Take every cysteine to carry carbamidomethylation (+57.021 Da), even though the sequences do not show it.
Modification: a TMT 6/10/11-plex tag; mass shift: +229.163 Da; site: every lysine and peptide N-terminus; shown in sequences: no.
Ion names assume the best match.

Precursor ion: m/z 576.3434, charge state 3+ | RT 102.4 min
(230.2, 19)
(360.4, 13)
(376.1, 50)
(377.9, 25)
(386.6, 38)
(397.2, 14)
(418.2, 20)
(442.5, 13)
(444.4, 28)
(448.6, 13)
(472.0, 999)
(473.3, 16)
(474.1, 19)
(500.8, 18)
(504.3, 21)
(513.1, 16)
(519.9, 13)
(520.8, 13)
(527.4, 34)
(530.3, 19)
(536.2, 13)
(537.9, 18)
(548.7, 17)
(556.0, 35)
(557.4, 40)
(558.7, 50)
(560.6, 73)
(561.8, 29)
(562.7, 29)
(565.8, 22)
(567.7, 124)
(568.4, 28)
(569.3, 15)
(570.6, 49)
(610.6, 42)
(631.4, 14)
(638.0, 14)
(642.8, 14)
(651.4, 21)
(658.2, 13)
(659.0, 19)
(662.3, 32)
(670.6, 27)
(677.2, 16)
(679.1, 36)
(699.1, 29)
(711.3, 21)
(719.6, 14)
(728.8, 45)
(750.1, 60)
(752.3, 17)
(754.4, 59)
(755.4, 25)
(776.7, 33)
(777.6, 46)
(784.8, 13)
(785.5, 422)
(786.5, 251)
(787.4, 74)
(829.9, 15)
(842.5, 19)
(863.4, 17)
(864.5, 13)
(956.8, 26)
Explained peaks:
y8++: 472.0
y12++: 699.1
b2 +TL: 444.4
b3 +L: 557.4
b4 +L: 670.6
b5 +D: 785.5
b7 +GN: 956.8
b10++ +PFR: 679.1
b5 M+1: 786.5
Likeliest peptide: TLLLDGNPFRVPR
Probability correct: 99%
Other contenders: -
Modified residues: only the fixed ones
Elemental formula: C76[13C]4H132N21[15N]O20
Calculated monoisotopic mass: 1726.0093 Da
Mass error: -0.5 ppm
From protein: Leucine-rich repeat-containing protein 40 (LRRC40, Q9H9A6)
Precursor neutral mass: 1726.008 Da
Residues the ladder does not order: G6-N7, P8-R10, V11-R13

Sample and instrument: Organism: Homo sapiens. Sample conditions: fraction: 5. The enzyme used for digestion was trypsin. Run on Orbitrap Fusion Lumos, fragmented with CID. Fragment m/z values are accurate only to about 0.5.